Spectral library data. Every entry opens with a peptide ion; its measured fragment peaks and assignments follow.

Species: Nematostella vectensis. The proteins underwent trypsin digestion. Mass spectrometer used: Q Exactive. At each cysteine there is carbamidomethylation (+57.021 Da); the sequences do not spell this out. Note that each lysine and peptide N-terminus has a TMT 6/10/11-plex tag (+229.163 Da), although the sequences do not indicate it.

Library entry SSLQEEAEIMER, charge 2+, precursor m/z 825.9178
(1633.813, 16.6)
(1627.954, 7.7)
(1570.926, 4.8)
(1493.690, 40.7)
(1492.680, 5.1)
(1476.674, 10.2)
(1457.850, 25.6)
(1429.854, 18.5)
(1422.650, 15.3)
(1366.842, 12.1)
(1335.619, 12.9)
(1297.821, 18.0)
(1279.805, 8.2)
(1269.827, 6.1)
(1217.626, 9.7)
(1184.736, 32.2)
(1173.690, 48.9)
(1166.728, 8.9)
(1156.741, 5.4)
(1129.624, 9.9)
(1128.515, 10.3)
(1103.537, 15.9) = b8
(1097.704, 21.9)
(1026.668, 14.3)
(991.458, 32.7)
(974.495, 11.3) = b7
(955.631, 16.9)
(934.434, 9.2)
(927.636, 10.2)
(903.457, 15.1) = b6
(888.554, 8.8)
(877.405, 6.3) = y7
(835.370, 23.4)
(809.401, 6.2)
(774.417, 13.1) = b5
(748.354, 10.9)
(746.432, 4.9)
(745.494, 15.6)
(717.499, 7.3)
(677.301, 5.1)
(656.454, 8.5)
(645.375, 7.2) = b4
(563.338, 5.4)
(548.284, 12.3) = y4
(543.369, 15.9)
(531.258, 4.7) = y4-NH3
(517.318, 7.1) = b3
(505.253, 23.8)
(489.321, 4.8) = a3
(476.306, 6.0)
(456.171, 5.8)
(444.301, 5.6)
(418.174, 7.7) = y3-NH3
(404.233, 14.6) = b2
(399.151, 8.3)
(376.274, 16.2)
(369.209, 8.3)
(355.193, 6.8)
(343.253, 6.8)
(331.216, 5.1)
(329.237, 10.6)
(325.115, 4.8)
(317.201, 16.0) = b1
(307.104, 8.6)
(301.242, 6.9)
(289.206, 8.1) = a1
(287.190, 5.3)
(287.134, 7.2) = y2-NH3
(284.123, 7.1)
(269.123, 5.9)
(266.078, 8.6)
(248.180, 10.0)
(246.126, 5.3)
(230.169, 100.0) = intact tag
(227.102, 6.9)
(221.103, 4.9)
(204.086, 4.8)
(201.086, 5.3)
(195.087, 8.5)
(188.159, 15.5)
(182.057, 5.3)
(176.159, 21.4)
(175.118, 83.9) = y1
(168.065, 12.4)
(164.046, 6.5)
(158.136, 4.7)
(158.092, 9.8) = y1-NH3
(155.081, 5.2)
(140.047, 40.2)
(138.055, 8.1)
(136.075, 8.2)
(133.043, 17.1)
(120.081, 6.8)
(116.070, 7.0)
(115.086, 5.1)
(112.087, 10.1) = imm. R-NH3
(110.071, 74.9)
(104.053, 6.5) = imm. M
(102.055, 9.1) = imm. E
(101.071, 4.8) = imm. Q
Est. probability: 0.99

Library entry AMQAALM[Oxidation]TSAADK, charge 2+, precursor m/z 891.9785
(1758.009, 1.3)
(1719.947, 100.0)
(1701.933, 3.6)
(1626.809, 3.4)
(1562.820, 16.9)
(1561.821, 6.1)
(1490.783, 1.7)
(1419.743, 2.7)
(1418.749, 1.3) = y12-CH4SO
(1344.684, 5.7)
(1343.682, 1.6) = b12-CH4SO
(1287.702, 1.2) = y11-CH4SO
(1270.684, 1.2)
(1229.656, 1.3)
(1206.650, 1.4)
(1159.646, 2.4) = y10-CH4SO
(1088.613, 3.7) = y9-CH4SO
(1017.577, 3.0) = y8-CH4SO
(999.543, 1.5) = b8-CH4SO
(986.541, 1.5)
(962.501, 1.6) = b7
(904.492, 6.6) = y7-CH4SO
(898.499, 2.6) = b7-CH4SO
(884.963, 3.7)
(884.016, 1.8)
(883.465, 2.6) = p-NH3²⁺
(859.979, 6.7) = p-CH4SO²⁺
(838.464, 1.5)
(829.424, 1.3)
(825.437, 2.5)
(821.456, 5.5) = y6
(815.461, 7.5) = b6
(803.446, 1.2) = y6-H2O
(800.945, 1.5)
(797.508, 1.3)
(787.466, 2.1) = a6
(777.971, 3.4)
(753.362, 1.6)
(724.733, 1.9)
(724.401, 1.7)
(720.405, 6.3) = y5
(715.405, 1.7)
(702.377, 13.4) = b5
(694.396, 1.2)
(684.341, 2.1)
(682.325, 1.4)
(674.381, 1.4) = a5
(671.395, 1.4)
(661.723, 1.8)
(633.375, 2.8) = y4
(631.341, 10.1) = b4
(603.347, 2.5) = a4
(562.338, 3.8) = y3
(560.304, 12.8) = b3
(554.278, 1.9)
(532.310, 3.0) = a3
(491.301, 4.1) = y2
(473.327, 1.6)
(449.274, 1.4)
(432.246, 8.4) = b2
(404.251, 2.9) = a2
(376.299, 1.2)
(376.275, 30.0) = y1
(371.176, 1.5)
(369.209, 2.5)
(357.176, 1.7)
(355.193, 2.3)
(351.199, 1.6)
(330.269, 1.5)
(329.237, 3.0)
(325.115, 5.1)
(313.242, 1.1)
(307.104, 7.2)
(301.243, 2.3)
(301.206, 12.0) = b1
(289.094, 2.1)
(286.139, 1.9)
(284.088, 3.6)
(274.159, 2.6)
(273.211, 5.7) = a1
(266.078, 4.3)
(248.180, 3.5)
(230.169, 41.7) = intact tag
(229.166, 1.3)
(204.086, 3.5)
(188.159, 3.8)
(186.076, 3.2)
(182.057, 2.6)
(176.159, 8.0)
(175.118, 3.5)
(168.065, 5.4)
(164.046, 4.4)
(158.136, 2.8)
(150.055, 2.7)
(144.065, 1.5)
(140.047, 23.4)
(138.055, 4.4)
(136.075, 1.3)
(110.071, 1.9)
(100.103, 1.3)
Est. probability: 0.99